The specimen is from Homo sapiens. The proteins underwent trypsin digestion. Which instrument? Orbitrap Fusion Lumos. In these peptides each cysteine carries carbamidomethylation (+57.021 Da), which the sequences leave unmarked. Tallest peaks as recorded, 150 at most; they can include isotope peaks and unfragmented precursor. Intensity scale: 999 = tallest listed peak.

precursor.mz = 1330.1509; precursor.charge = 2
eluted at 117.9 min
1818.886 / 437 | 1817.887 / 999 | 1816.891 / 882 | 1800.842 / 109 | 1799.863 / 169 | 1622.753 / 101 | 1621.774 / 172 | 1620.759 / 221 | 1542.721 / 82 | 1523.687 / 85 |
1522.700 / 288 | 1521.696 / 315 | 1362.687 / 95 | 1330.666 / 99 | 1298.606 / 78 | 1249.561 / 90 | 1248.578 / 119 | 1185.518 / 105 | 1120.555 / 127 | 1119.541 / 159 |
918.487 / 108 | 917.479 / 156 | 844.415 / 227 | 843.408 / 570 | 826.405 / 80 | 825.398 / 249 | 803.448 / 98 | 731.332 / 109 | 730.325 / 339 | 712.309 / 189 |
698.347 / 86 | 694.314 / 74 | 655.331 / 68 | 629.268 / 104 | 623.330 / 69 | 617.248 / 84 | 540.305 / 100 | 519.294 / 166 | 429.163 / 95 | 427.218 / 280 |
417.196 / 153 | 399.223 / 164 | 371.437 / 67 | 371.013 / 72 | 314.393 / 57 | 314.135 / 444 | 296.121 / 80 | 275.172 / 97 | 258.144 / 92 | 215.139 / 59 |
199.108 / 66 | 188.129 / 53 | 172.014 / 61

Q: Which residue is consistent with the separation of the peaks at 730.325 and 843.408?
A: gap=113.083; residue=leucine or isoleucine (L/I); residue mass=113.084

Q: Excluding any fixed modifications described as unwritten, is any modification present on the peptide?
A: No modifications to list.

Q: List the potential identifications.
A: LTSDPTDIPVVCLESDNGNIMIQK (99%)

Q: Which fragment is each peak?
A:
mz,ion
199.11,int PT
215.14,b2
258.14,y2-17
275.17,y2
296.12,int DPT-18
314.14,int DPT
417.20,b4
427.22,int PTDI
429.16,int DPTD
519.29,y4
698.35,int PVVCLE
712.31,b7-18
730.33,b7
731.33,b7 M+1
803.45,y7
825.40,b8-18
826.41,b8-18 M+1
843.41,b8
844.42,b8 M+1
917.48,y8
918.49,y8 M+1
1119.54,y10
1248.58,y11
1298.61,b12
1521.70,y13
1522.70,y13 M+1
1620.76,y14
1621.77,y14 M+1
1799.86,y16-17
1816.89,y16
1817.89,y16 M+1
1818.89,y16 M+2